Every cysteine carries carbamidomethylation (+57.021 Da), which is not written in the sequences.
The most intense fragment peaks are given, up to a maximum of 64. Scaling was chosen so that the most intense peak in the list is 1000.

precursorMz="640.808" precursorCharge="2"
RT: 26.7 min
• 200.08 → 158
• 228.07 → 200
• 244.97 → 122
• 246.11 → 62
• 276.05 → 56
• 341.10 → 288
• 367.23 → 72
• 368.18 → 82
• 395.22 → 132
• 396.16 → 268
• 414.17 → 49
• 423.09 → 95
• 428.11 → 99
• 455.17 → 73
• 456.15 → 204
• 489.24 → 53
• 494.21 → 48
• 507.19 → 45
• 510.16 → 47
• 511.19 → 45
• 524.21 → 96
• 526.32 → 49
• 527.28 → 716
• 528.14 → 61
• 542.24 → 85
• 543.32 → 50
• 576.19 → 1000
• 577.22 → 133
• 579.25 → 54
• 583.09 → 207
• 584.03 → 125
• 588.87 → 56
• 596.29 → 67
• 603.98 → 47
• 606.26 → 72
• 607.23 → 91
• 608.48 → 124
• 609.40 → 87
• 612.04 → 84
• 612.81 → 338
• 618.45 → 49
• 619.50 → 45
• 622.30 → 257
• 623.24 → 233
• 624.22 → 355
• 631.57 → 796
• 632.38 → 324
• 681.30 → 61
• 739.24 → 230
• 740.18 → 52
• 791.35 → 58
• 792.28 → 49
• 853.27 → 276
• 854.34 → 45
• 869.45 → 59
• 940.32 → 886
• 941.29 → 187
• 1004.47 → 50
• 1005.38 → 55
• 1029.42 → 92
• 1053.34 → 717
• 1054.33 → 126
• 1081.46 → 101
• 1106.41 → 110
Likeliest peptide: NIISNVGCM(+15.99)TR [confident]
Modifications: oxidation on M9
Share of listed intensity explained: 54%
Bonds covered: 8 of 10
Order not shown by the fragments: N1-I2, V6-G7
Peak assignments:
* 200.08 = a(2)
* 228.07 = b(2)
* 276.05 = y(2)
* 341.10 = b(3)
* 423.09 = y(3)
* 428.11 = b(4)
* 524.21 = b(5)-H2O
* 527.28 = y(9)++
* 542.24 = b(5)
* 583.09 = y(4)
* 624.22 = b(6)-NH3
* 631.57 = precursor-H2O++
* 681.30 = b(7)-NH3
* 739.24 = y(6)
* 740.18 = y(6) iso1
* 853.27 = y(7)
* 854.34 = y(7) iso1
* 940.32 = y(8)
* 941.29 = y(8) iso1
* 1005.38 = b(9)
* 1053.34 = y(9)
* 1054.33 = y(9) iso1
* 1106.41 = b(10)

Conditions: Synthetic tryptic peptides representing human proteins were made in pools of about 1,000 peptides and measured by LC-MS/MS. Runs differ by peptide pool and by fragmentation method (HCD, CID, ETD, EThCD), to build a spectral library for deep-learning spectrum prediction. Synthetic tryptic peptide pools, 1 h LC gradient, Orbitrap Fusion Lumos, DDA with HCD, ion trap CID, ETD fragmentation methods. Peptides were fragmented with CID. Fragment masses are of low resolution, good to about 0.5 m/z. The sample consists of synthetic peptides.